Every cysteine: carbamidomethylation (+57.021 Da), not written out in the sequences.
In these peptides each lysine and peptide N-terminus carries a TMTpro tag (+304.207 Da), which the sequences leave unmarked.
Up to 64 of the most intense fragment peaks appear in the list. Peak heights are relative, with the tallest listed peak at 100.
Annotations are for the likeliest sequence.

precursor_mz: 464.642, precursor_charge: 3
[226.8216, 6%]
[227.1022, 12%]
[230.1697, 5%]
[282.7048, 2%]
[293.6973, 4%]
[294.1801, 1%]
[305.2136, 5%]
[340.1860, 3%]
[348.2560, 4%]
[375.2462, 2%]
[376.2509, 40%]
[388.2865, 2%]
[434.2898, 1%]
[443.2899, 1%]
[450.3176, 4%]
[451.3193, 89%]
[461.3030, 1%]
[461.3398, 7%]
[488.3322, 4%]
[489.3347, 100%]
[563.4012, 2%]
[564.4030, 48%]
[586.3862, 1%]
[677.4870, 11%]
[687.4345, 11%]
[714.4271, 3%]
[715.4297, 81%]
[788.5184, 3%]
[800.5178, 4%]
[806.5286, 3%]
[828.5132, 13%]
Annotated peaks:
227.1022  internal PE
282.7048  y2^2
305.2136  intact tag
340.1860  internal LPE
348.2560  a1
376.2509  b1
434.2898  y1-17
443.2899  y5-18^2
451.3193  y1
461.3398  a2
489.3347  b2
564.4030  y2
586.3862  b3
677.4870  y3
687.4345  a4
715.4297  b4
788.5184  y4-18
800.5178  a5
806.5286  y4
828.5132  b5
Leading candidate: ALPELLK (prob. 90%) / ALPEIIK (prob. 5%)
PTMs: only the fixed ones
Molecular formula: C53[13C]14H116N10[15N]4O16
Calculated monoisotopic mass: 1390.9045 Da
Intensity explained: 93%
Cleavages seen: 6 of 6
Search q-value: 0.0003
Source protein: Small ribosomal subunit protein bS20 (rpsT, Q6MMZ9)
Order not fixed by the main ion series: none

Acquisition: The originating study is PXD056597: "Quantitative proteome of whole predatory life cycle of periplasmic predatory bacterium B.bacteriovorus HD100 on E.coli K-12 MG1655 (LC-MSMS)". Taxonomy: Bdellovibrio bacteriovorus HD100. Recorded for this sample: strain: HD100 and K-12 MG1655; material: cell pellet; genotype: wild type; medium: Ca/HEPES buffer. Proteins were proteolysed with trypsin. Spectrometer: Orbitrap Fusion Lumos.